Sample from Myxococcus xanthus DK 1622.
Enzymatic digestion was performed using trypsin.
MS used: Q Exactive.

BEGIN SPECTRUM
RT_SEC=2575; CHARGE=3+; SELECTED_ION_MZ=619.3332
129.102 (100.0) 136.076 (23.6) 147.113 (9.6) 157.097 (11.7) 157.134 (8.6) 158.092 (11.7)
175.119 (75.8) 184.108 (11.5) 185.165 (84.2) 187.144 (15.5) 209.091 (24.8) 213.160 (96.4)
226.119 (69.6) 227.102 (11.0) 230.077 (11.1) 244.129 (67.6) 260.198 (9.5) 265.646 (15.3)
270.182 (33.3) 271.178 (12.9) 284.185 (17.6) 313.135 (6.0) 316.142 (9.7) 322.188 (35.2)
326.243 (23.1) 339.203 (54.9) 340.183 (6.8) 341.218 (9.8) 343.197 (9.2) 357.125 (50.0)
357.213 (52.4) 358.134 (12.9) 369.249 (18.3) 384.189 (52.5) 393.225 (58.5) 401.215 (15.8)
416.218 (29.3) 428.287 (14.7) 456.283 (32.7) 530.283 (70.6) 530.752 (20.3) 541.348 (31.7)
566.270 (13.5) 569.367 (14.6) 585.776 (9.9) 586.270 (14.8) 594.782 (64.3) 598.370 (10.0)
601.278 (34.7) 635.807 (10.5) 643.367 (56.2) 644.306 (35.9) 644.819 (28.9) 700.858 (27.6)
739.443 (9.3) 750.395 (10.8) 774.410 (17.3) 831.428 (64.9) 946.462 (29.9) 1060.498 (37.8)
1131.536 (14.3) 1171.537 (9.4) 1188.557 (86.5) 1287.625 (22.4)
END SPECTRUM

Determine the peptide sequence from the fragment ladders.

The precursor has m/z 619.3332 and charge 3+, which gives a neutral mass of 1854.978 Da.

y series read C-terminus first; origin at water plus a proton (19.018):
y1 175.119: +156.101 = R
y2 322.188: +147.069 = F
y3 393.225: +71.037 = A
y4 530.283: +137.058 = H
y5 643.367: +113.084 = L/I
y6 774.410: +131.043 = M
y7 831.428: +57.018 = G
y8 946.462: +115.034 = D
y9 1060.498: +114.036 = N
y10 1131.536: +71.038 = A
y11 1188.557: +57.021 = G
y12 1287.625: +99.068 = V
From the last y ion to the whole peptide (MH+): 568.36 = a gap that this step does not resolve

Series: b; read from: N-terminus; start: a proton (1.007):
b2 244.129: +243.122 = a gap (could be D + K, or R + S, in either order)
b3 357.213: +113.084 = L/I
b4 456.283: +99.070 = V
b5 569.367: +113.084 = L/I

Putting the steps together: [gap 243.122]LVLVGANDGMLHAFR. This is not a full sequence. L stands for leucine or isoleucine, which have the same mass.

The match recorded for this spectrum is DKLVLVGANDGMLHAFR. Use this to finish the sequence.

DK accounts for the 243.122 gap (calc. 243.122).
Whole peptide: calculated 1854.977 Da, measured 1854.978.

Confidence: 0.99
Assignments: 129.10 is int VG-CO, 213.16 is int LV, 1188.56 is y11, 185.17 is int LV-CO, 175.12 is y1, 530.28 is y4, 226.12 is b2-H2O, 244.13 is b2, 831.43 is y7, 594.78 is y11++, 393.23 is y3, 643.37 is y5, 339.20 is b3-H2O, 357.21 is b3, 1060.50 is y9, 322.19 is y2, 270.18 is int LVG, 456.28 is b4, 946.46 is y8, 416.22 is y7++, 700.86 is y13++, 326.24 is int LVL, 1287.63 is y12, 530.75 is y9++, 369.25 is int VLVG, 774.41 is y6, 265.65 is y4++, 586.27 is y11-NH3++, 428.29 is a4, 569.37 is b5, 1131.54 is y10, 566.27 is y10++, 358.13 is int GAND, 157.10 is int VG, 158.09 is y1-NH3, 230.08 is int ND, 227.10 is b2-NH3, 750.40 is y14++, 635.81 is y12-NH3++, 585.78 is y11-H2O++, 341.22 is int LVGA, 1171.54 is y11-NH3, 340.18 is b3-NH3